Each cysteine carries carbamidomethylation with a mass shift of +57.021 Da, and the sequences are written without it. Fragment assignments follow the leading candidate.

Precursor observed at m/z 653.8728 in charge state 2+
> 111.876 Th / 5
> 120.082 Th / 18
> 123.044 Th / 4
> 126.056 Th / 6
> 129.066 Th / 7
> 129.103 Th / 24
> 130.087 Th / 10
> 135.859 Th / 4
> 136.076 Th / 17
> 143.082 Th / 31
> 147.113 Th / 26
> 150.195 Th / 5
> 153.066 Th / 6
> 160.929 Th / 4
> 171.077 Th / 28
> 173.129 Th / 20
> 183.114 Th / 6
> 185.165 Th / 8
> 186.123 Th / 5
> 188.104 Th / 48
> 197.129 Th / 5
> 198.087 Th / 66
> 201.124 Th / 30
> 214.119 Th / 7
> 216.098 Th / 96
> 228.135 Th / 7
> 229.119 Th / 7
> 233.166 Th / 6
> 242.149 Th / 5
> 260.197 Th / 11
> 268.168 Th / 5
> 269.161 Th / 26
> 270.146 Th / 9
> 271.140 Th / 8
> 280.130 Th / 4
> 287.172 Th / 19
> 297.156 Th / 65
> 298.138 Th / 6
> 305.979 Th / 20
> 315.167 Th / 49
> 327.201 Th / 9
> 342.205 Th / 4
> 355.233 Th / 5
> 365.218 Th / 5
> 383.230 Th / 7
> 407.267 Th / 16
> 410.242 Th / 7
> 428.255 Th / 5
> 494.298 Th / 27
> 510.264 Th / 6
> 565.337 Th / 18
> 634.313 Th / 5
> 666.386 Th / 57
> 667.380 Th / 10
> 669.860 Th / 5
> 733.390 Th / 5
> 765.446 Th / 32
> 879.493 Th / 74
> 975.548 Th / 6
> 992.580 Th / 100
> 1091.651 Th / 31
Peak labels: 120.082 Imm-F, 129.103 y1-H2O+, 130.087 y1-NH3+, 147.113 y1+, 173.129 internal TV-CO, 183.114 internal TV-H2O, 186.123 internal NV-CO, 188.104 a2+, 198.087 b2-H2O+, 201.124 internal TV, 214.119 internal NV, 216.098 b2+, 228.135 internal LN, 260.197 y2+, 287.172 a3+, 297.156 b3-H2O+, 298.138 b3-NH3+, 315.167 b3+, 327.201 internal VLN, 383.230 y7++, 407.267 y3+, 410.242 b4-H2O+, 428.255 b4+, 494.298 y4+, 565.337 y5+, 666.386 y6+, 765.446 y7+, 879.493 y8+, 975.548 y9-NH3+, 992.580 y9+, 1091.651 y10+
Best match: NTVLNVTASFLK [99%]
Molecular formula: C59H99N15O18; Mass error: +1.4 ppm; Bonds covered: 10 of 11; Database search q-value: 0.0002; Residues whose order the peaks leave open: N1-T2

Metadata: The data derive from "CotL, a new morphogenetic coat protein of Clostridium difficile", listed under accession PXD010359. The sample was sourced from Clostridioides difficile 630. Conditions of this sample: strain: 630; material: spores; extract: total spore proteins, urea 8 M. Protease used: trypsin. MS instrument: Q Exactive HF | fragmentation: HCD.